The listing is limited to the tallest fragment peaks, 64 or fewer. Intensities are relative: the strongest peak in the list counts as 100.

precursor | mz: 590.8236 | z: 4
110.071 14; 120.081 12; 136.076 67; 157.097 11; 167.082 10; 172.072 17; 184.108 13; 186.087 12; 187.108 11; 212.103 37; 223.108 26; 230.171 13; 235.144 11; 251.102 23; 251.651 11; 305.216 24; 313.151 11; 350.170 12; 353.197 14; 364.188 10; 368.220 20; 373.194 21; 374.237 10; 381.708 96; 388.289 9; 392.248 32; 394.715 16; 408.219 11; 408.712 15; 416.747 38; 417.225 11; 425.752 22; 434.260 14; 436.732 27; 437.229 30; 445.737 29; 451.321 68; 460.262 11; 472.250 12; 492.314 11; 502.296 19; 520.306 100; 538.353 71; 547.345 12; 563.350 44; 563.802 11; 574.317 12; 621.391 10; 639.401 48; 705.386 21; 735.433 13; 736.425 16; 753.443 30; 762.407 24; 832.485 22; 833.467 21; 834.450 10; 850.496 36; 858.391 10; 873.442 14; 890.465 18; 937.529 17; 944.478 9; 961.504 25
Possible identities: {"(tmtpro)-SQANGAGALSYVSPNTSK(tmtpro)": "very strong, 99%"}
Formula: C89[13C]14H168N24[15N]4O34
Monoisotopic mass: 2359.2629 Da
Mass error: +1.0 ppm
Cleavages seen: 12 of 17
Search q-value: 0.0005
Protein: Poly(A)-specific ribonuclease PARN (PARN, O95453)
Position in protein: 151-168
Taxon: Homo sapiens
Fragment matches: y1 (451.321), y2 (538.353), y3 (639.401), y4 (753.443), y5 (850.496), y5^2 (425.752), y6 (937.529), b1 (392.248), b2 (520.306), b4 (705.386), b5 (762.407), b7 (890.465), b8 (961.504), y3-H2O (621.391), y4-H2O (735.433), y4-H2O^2 (368.220), y5-H2O (832.485), y5-NH3 (833.467), y5-H2O^2 (416.747), y6-H2O^2 (460.262), b2-H2O (502.296), b3-NH3 (574.317), b7-NH3 (873.442), b8-NH3 (944.478), a2 (492.314), a3 (563.350), internal NG (172.072), internal PN-CO (184.108), internal AN (186.087), internal VS (187.108), internal PN (212.103), internal SY-CO (223.108), internal SY (251.102), internal PNT (313.151), internal SYV (350.170), internal LSY (364.188), imm. Y (136.076), intact tag (305.216)

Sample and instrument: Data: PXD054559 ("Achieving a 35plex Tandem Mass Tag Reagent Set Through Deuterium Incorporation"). Sample source (organism): Homo sapiens. Recorded for this sample: material: cells. Peptides were produced with trypsin as the protease. The technique used to fragment the peptides was HCD.